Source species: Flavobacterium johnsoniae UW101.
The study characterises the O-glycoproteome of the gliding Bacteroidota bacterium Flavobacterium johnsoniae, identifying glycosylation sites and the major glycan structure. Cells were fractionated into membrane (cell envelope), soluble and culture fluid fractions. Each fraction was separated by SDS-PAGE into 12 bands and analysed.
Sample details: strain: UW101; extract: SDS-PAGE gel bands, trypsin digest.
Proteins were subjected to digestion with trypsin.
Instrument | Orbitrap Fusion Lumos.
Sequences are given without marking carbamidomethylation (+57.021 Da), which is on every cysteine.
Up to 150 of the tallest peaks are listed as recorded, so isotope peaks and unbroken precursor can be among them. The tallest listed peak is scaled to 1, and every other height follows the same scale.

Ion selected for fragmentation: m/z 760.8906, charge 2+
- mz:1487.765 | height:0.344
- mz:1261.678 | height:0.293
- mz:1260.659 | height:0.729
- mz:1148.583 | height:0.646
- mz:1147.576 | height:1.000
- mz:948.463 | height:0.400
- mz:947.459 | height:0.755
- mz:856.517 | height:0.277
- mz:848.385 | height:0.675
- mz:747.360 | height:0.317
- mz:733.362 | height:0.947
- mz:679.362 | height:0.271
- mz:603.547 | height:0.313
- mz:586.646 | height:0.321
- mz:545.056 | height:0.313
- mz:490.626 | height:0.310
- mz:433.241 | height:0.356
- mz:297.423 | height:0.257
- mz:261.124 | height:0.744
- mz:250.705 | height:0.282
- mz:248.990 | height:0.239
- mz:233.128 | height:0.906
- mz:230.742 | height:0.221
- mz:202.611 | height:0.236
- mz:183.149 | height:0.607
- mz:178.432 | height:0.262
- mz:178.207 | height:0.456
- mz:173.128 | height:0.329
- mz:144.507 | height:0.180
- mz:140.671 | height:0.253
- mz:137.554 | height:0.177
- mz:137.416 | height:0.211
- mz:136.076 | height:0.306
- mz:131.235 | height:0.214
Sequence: YPISIVDYHGQTK (very strong, 99%)
Monoisotopic mass: 1519.7671 Da; Error: -0.3 ppm; Share of listed intensity explained: 55%; From protein: Hypothetical lipoprotein (Fjoh_0159, A5FNM6); Observed mass: 1519.767 Da; Residues whose order the peaks leave open: S4-I5, Y8-H9, G10-K13
Annotation: Imm-Y = 136.076 | a2 = 233.128 | b2 = 261.124 | y4 = 433.241 | y12(2+) = 679.362 | y6 = 733.362 | y7 = 848.385 | y8 = 947.459 | y8 iso1 = 948.463 | y10 = 1147.576 | y10 iso1 = 1148.583 | y11 = 1260.659